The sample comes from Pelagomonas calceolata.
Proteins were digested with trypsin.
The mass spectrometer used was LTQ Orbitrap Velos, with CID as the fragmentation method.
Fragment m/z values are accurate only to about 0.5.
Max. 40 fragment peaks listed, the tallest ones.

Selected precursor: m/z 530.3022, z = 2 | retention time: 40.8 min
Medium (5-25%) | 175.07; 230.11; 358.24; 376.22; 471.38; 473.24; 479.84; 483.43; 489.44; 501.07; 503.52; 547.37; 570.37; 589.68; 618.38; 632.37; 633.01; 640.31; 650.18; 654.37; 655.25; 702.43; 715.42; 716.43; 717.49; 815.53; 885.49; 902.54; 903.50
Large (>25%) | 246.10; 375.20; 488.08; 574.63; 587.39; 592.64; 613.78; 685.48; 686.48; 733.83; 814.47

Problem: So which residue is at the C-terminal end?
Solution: R, that is, arginine.

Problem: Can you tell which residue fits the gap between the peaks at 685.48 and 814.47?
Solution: Observed difference: 128.99. Matching residue: glutamate (E). Residue mass: 129.04.

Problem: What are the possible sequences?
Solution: [TMT6plex]-QLVDEAR, confident

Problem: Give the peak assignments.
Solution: 175.07 -> y1, 246.10 -> y2, 375.20 -> y3, 702.43 -> y6, 358.24 -> b1, 471.38 -> b2, 570.37 -> b3, 685.48 -> b4, 814.47 -> b5, 885.49 -> b6, 473.24 -> y4-NH3, 376.22 -> y3 isotope, 686.48 -> b4 isotope, 815.53 -> b5 isotope

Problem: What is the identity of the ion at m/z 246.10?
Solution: What appears at m/z 246.10 is y2, namely the last 2 residues (AR), charge 1+.

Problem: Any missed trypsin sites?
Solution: Missed cleavages: none.